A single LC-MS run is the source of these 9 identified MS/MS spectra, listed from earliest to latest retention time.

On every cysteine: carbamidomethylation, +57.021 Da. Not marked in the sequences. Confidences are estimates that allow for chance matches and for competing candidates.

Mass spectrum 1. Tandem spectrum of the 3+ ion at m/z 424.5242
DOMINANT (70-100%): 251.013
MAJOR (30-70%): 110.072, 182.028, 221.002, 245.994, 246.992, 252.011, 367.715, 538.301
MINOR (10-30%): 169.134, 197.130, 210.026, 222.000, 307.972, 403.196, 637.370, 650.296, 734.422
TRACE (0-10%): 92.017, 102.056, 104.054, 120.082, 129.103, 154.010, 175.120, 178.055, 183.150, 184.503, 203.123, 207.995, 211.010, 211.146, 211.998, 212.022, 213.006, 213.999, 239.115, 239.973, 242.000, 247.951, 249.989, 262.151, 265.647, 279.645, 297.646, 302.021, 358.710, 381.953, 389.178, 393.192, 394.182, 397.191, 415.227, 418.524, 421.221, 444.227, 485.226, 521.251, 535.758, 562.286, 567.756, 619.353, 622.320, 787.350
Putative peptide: HTM[+15.9949]VHEQMSR
Confidence: probable, 90%
Other contenders: none in contention
Fragment annotation:
175.120: y1
262.151: y2
393.192: y3
521.251: y4
650.296: y5
787.350: y6
394.182: y6^2+
567.756: y9^2+
239.115: b2
485.226: b4
535.758: y9-64^2+
421.221: b4-64
403.196: precursor-64^3+
418.524: precursor-18^3+
102.056: Imm-E
104.054: Imm-M
110.072: Imm-H

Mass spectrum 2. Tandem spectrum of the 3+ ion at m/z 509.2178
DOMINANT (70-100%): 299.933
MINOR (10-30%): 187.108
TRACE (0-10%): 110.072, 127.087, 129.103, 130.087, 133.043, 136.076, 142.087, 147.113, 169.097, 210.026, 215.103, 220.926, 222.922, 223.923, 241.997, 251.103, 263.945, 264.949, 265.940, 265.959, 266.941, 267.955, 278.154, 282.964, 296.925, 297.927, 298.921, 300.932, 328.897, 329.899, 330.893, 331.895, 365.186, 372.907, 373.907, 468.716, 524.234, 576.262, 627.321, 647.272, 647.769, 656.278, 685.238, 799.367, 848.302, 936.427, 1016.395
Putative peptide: DVCSQHGDYVSMK
Confidence: confident, 99%
Other contenders: none in contention
Fragment annotation:
147.113: y1
278.154: y2
365.186: y3
627.321: y5
799.367: y7
936.427: y8
468.716: y8^2+
576.262: y10^2+
656.278: y11^2+
215.103: b2
129.103: y1-18
130.087: y1-17
524.234: y9-17^2+
647.272: y11-18^2+
647.769: y11-17^2+
187.108: a2
110.072: Imm-H
133.043: Imm-C(cam)
136.076: Imm-Y

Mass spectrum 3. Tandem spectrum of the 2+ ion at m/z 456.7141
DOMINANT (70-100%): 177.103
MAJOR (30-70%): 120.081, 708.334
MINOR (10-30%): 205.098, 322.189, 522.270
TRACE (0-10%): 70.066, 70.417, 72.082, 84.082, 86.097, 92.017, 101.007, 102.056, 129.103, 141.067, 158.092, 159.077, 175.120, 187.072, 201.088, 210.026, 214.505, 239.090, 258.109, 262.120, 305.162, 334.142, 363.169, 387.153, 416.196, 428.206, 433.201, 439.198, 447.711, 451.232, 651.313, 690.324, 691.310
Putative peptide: GFGEAEFR
Confidence: confident, 99%
Other contenders: none in contention
Fragment annotation:
175.120: y1
322.189: y2
451.232: y3
522.270: y4
651.313: y5
708.334: y6
428.206: y7^2+
205.098: b2
262.120: b3
158.092: y1-17
305.162: y2-17
690.324: y6-18
691.310: y6-17
177.103: a2
447.711: precursor-18^2+
159.077: int. GE-28
187.072: int. GE
201.088: int. EA
258.109: int. GEA
334.142: int. FGE
387.153: int. GEAE
102.056: Imm-E
120.081: Imm-F

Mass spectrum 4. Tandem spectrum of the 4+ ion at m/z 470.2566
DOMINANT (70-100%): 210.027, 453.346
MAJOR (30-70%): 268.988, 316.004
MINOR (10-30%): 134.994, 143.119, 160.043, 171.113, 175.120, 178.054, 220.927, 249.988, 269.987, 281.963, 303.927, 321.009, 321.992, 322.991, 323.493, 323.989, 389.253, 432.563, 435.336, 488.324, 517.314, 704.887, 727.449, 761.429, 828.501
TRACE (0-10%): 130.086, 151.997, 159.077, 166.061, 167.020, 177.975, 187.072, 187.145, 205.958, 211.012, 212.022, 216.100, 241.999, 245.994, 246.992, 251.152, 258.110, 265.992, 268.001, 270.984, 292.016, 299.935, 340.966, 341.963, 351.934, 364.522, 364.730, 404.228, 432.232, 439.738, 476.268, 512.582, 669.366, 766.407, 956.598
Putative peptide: VAGELADEHKTPLLTQR
Confidence: confident, 99%
Other contenders: none in contention
Fragment annotation:
175.120: y1
404.228: y3
517.314: y4
727.449: y6
828.501: y7
956.598: y8
669.366: y11^2+
704.887: y12^2+
761.429: y13^2+
171.113: b2
143.119: a2

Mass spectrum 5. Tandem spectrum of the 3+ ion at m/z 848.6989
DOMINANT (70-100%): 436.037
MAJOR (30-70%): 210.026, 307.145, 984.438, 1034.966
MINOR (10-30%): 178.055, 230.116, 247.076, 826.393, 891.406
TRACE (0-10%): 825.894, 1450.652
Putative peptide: MDTQTGEMSICEERDNQLVCK
Confidence: probable, 90%
Other contenders: none in contention
Fragment annotation:
307.145: y2
1450.652: y11
825.894: y13^2+
891.406: y14^2+
984.438: y16^2+
1034.966: y17^2+
247.076: b2
230.116: int. TQ
826.393: y13^2+ isotope

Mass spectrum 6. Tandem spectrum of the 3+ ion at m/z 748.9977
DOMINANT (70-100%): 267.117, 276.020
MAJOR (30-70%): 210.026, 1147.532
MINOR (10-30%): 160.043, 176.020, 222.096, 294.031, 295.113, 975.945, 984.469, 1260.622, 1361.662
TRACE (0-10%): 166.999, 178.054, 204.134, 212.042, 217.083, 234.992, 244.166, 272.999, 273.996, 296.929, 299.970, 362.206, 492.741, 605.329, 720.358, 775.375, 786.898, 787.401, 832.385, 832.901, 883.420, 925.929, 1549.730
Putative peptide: MYTDANGMTLYTYDKDSAGK
Confidence: confident, 99%
Other contenders: none in contention
Fragment annotation:
204.134: y2
362.206: y4
605.329: y6
720.358: y7
883.420: y8
984.469: y9
492.741: y9^2+
1147.532: y10
1260.622: y11
1361.662: y12
1549.730: y14
775.375: y14^2+
832.385: y15^2+
975.945: y18^2+
295.113: b2
267.117: a2
217.083: int. TD

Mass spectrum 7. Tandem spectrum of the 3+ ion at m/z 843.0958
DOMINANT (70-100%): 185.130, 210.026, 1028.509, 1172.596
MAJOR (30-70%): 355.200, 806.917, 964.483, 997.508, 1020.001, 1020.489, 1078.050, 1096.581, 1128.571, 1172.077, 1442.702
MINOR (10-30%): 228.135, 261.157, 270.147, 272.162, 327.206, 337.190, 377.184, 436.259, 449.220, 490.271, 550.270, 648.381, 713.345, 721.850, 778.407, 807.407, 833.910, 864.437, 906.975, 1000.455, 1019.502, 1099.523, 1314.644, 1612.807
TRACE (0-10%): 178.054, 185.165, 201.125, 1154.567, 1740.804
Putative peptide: ALSTVQDSLGLGASKVDTAYTGMNK
Confidence: confident, 99%
Other contenders: none in contention
Fragment annotation:
261.157: y2
449.220: y4
550.270: y5
1000.455: y9
1099.523: y10
1314.644: y12
1442.702: y14
721.850: y14^2+
778.407: y15^2+
1612.807: y16
806.917: y16^2+
906.975: y18^2+
964.483: y19^2+
1028.509: y20^2+
1078.050: y21^2+
1128.571: y22^2+
1172.077: y23^2+
185.130: b2
272.162: b3
713.345: y14-17^2+
1019.502: y20-18^2+
1020.001: y20-17^2+
355.200: b4-18
201.125: int. LS
228.135: int. VQ

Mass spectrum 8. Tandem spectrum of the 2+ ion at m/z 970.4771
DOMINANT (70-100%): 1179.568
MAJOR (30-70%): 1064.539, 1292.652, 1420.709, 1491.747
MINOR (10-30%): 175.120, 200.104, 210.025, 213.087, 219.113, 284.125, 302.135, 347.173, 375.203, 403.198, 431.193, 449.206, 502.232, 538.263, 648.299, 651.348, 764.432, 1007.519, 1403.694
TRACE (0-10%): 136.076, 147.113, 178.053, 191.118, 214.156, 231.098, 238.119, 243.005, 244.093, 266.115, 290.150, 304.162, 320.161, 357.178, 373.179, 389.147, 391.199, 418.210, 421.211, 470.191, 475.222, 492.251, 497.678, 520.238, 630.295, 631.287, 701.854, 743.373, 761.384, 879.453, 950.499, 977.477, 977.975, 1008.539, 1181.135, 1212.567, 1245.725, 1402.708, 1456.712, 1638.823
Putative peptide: ETAFAQIDGGADLLYAER
Confidence: confident, 99%
Other contenders: none in contention
Fragment annotation:
175.120: y1
304.162: y2
375.203: y3
538.263: y4
651.348: y5
764.432: y6
879.453: y7
950.499: y8
1007.519: y9
1064.539: y10
1179.568: y11
1292.652: y12
1420.709: y13
1491.747: y14
1638.823: y15
231.098: b2
302.135: b3
449.206: b4
520.238: b5
648.299: b6
761.384: b7
1403.694: y13-17
701.854: y13-18^2+
213.087: b2-18
284.125: b3-18
431.193: b4-18
502.232: b5-18
630.295: b6-18
743.373: b7-18
421.211: a4
191.118: int. AF-28
200.104: int. AQ
219.113: int. AF
244.093: int. GAD
290.150: int. AFA
320.161: int. TAF
347.173: int. FAQ
357.178: int. QID
391.199: int. TAFA
418.210: int. AFAQ
136.076: Imm-Y

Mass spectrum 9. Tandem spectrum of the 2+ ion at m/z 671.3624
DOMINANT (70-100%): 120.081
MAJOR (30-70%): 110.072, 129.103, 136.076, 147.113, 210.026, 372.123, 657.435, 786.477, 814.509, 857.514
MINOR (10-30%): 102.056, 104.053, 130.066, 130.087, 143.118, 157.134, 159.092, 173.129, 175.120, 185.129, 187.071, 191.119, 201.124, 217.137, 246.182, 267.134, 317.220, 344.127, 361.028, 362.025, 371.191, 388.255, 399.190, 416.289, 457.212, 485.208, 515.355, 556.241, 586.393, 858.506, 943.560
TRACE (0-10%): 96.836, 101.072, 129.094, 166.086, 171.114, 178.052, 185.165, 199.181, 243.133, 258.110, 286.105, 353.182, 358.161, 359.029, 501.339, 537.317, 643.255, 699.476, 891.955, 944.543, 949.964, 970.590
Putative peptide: [-17.0265]-QSSLEDLAVGLVK
Confidence: probable, 90%
Other contenders: none in contention
Fragment annotation:
147.113: y1
246.182: y2
416.289: y4
515.355: y5
586.393: y6
699.476: y7
814.509: y8
943.560: y9
286.105: b3
399.190: b4
643.255: b6
129.103: y1-18
130.087: y1-17
258.110: a3
101.072: Imm-Q
102.056: Imm-E

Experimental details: The proteins underwent trypsin digestion. Acquisition was done on Q Exactive.